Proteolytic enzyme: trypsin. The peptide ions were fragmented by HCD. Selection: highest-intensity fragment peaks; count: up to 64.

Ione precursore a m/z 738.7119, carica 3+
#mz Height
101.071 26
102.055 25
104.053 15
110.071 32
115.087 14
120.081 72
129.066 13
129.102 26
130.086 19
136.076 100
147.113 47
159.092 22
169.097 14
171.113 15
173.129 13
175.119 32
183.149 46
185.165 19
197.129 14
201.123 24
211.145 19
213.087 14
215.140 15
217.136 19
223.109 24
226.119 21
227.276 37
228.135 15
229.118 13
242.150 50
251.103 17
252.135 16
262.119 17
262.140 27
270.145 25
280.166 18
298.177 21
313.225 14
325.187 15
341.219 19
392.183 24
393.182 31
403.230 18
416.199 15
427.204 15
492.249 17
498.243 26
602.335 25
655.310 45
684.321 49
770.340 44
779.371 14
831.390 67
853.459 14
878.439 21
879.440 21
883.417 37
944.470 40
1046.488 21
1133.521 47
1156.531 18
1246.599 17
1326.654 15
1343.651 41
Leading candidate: AGLVFNPATPLSYLDYVMDK
ID confidence: near certain
Mods: none; Chemical formula: C103H156N22O30S; Calculated mass: 2213.1078 Da; Matched intensity: 64%; Backbone bonds with an ion: 15 of 19; Neutral mass: 2213.114 Da; Order taken from the database: A1-G2, F5-N6, P7-T9
Fragment annotation:
* 147.113 = y1 +K
* 262.140 = y2 +D
* 393.182 = y3 +M
* 492.249 = y4 +V
* 655.310 = y5 +Y
* 770.340 = y6 +D
* 883.417 = y7 +L
* 1046.488 = y8 +Y
* 1133.521 = y9 +S
* 1246.599 = y10 +L
* 1343.651 = y11 +P
* 129.066 = b2 +AG
* 242.150 = b3 +L
* 341.219 = b4 +V
* 602.335 = b6 +FN
* 129.102 = y1-H2O
* 130.086 = y1-NH3
* 853.459 = b9-H2O
* 101.071 = a2
* 313.225 = a4
* 169.097 = PA internal
* 171.113 = GL internal
* 173.129 = LS-CO internal
* 183.149 = PL-CO internal
* 201.123 = LS internal
* 211.145 = PL internal
* 223.109 = SY-CO internal
* 229.118 = LD internal
* 251.103 = SY internal
* 252.135 = PAT-H2O internal
* 262.119 = FN internal
* 270.145 = PAT internal
* 280.166 = PLS-H2O internal
* 298.177 = PLS internal
* 392.183 = YLD internal
* 104.053 = imm(M)
* 120.081 = imm(F)
* 136.076 = imm(Y)